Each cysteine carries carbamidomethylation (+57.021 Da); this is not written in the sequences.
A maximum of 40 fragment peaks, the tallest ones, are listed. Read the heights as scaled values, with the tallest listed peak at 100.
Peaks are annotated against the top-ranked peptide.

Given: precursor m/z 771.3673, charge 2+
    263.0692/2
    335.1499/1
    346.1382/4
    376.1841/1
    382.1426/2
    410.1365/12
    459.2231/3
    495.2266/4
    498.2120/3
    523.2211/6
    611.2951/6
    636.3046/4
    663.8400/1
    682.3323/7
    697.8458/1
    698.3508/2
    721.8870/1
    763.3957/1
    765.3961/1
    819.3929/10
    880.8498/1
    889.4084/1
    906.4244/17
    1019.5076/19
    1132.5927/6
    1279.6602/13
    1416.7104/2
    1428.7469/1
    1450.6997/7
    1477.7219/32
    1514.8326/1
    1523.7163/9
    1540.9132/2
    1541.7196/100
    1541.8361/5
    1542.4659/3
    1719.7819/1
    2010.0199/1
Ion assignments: parent (1541.7196) | y8 (1019.5076) | y7 (906.4244) | y10 (1279.6602) | b3 (410.1365) | y6 (819.3929) | y5 (682.3323) | y9 (1132.5927) | y4 (611.2951) | b4 (523.2211) | a4 (495.2266) | b5 (636.3046) | b3-CH4SO (346.1382) | y3 (498.2120) | b4-CH4SO (459.2231) | y11²⁺ isotope (698.3508) | b2 (263.0692) | a3 (382.1426) | y11²⁺ (697.8458) | int. DFI (376.1841) | y2 (335.1499)
Possible peptides:
1) M(ox)DFILSHALYCR (confident)
Chemical formula: C68H104N18O19S2; Theoretical neutral mass: 1540.7167 Da; Mass error: +2.2 ppm; Intensity explained: 76%; Bonds covered: 10 of 11; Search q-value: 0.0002; Protein match: UDP-glucose:glycoprotein glucosyltransferase 1 (Uggt1, Q6P5E4); Organism: Mus musculus; Measured neutral mass: 1540.720 Da

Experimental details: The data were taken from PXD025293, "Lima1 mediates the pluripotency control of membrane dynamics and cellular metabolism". The sample is from Mus musculus. Recorded for this sample: treatment: proximity-dependent biotinylation of Lima1 interactors; extract: anti-biotin antibody enrichment of biotinylated peptides. Protein digestion was performed with trypsin. Recorded on timsTOF Pro. The peak lists were processed by MaxQuant, which moves fragments of known charge to their 1+ m/z.